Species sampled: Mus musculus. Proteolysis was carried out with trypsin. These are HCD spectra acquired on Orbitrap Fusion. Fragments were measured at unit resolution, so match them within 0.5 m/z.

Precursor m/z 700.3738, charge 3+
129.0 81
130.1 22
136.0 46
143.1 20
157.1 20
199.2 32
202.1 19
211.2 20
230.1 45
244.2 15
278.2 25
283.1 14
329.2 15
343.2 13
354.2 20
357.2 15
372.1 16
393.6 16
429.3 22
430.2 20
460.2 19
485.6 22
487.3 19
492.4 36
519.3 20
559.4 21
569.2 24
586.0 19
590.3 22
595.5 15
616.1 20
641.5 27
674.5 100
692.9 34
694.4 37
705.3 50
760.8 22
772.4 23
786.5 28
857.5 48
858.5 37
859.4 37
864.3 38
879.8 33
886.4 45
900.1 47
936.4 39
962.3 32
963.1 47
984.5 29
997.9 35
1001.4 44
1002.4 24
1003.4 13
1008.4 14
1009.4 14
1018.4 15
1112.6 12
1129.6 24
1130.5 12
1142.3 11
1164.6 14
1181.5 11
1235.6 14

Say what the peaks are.
y1-H2O (129.0) | y4++ (244.2) | b3-H2O (283.1) | b4-H2O (354.2) | y3-NH3 (357.2) | b4 (372.1) | b9++ (429.3) | b10++ (485.6) | y4 (487.3) | y13++ (692.9) | parent-H2O+++ (694.4) | b8 (786.5) | b9 (857.5) | y16++ (864.3) | y17++ (900.1) | y9-NH3 (984.5) | y9 (1001.4) | y9 M+1 (1002.4) | y10 (1129.6) | y10 M+1 (1130.5)

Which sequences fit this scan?
1. GDKAETLAALQAANEELRAK (confidence 99%)

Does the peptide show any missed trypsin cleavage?
Missed after K3 and R18; count 2.

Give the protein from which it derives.
Janus kinase and microtubule-interacting protein 3 (Jakmip3, Q5DTN8), residues 12 to 31.

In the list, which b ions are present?
b4, b8, b9 and b10.

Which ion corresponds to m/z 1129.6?
The ion y10 accounts for m/z 1129.6: the last 10 residues (QAANEELRAK), charge 1+.